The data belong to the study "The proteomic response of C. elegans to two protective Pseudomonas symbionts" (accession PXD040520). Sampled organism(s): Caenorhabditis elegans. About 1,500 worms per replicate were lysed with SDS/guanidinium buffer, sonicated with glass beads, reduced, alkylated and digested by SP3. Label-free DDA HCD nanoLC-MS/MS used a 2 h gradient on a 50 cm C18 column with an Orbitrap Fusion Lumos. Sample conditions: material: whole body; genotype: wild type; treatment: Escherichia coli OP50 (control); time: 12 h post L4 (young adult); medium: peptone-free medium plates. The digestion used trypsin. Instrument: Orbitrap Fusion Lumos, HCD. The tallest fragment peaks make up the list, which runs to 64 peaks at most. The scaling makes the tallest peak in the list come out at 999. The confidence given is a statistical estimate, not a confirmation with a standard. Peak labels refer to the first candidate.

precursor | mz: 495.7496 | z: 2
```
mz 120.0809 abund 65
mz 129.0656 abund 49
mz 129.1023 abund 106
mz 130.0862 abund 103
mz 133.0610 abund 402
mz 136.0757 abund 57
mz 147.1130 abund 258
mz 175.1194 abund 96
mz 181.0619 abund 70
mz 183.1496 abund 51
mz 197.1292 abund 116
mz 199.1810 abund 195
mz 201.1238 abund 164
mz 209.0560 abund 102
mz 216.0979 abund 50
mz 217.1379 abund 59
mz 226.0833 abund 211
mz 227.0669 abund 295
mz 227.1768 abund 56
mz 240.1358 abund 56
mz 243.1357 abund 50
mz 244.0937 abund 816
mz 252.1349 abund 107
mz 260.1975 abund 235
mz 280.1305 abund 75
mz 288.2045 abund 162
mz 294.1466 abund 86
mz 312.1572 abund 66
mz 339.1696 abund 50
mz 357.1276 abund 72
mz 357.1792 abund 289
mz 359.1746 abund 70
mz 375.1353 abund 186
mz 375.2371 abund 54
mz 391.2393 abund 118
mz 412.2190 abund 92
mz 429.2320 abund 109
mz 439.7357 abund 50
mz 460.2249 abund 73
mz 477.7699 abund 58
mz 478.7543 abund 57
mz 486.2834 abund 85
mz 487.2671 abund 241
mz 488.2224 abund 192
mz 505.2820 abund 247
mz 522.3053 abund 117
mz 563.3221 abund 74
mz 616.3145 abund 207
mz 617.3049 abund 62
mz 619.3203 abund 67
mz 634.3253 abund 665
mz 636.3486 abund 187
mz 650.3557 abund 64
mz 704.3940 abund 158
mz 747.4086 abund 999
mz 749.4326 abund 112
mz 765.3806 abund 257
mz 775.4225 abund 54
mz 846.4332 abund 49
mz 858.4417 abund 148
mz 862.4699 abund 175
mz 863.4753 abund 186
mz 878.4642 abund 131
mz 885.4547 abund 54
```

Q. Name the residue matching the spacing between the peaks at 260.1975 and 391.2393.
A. Peak-to-peak difference 131.0418; matches methionine (M), residue mass 131.0405.

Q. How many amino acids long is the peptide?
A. It contains 8 residues.

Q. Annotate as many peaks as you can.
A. {"y1-H2O": 129.10, "y1-NH3": 130.09, "y1": 147.11, "a2": 216.10, "b2-H2O": 226.08, "b2-NH3": 227.07, "int(IE)": 243.14, "b2": 244.09, "y2": 260.20, "b3-H2O": 339.17, "b3": 357.18, "int(NMI)": 359.17, "int(ENM)": 375.14, "y3": 391.24, "y7-H2O^2": 429.23, "int(IENM)": 488.22, "y4": 505.28, "y5-H2O": 616.31, "y5": 634.33, "y6": 747.41, "y7-NH3": 858.44}

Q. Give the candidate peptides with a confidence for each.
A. DQIENMIK (secure, 99%)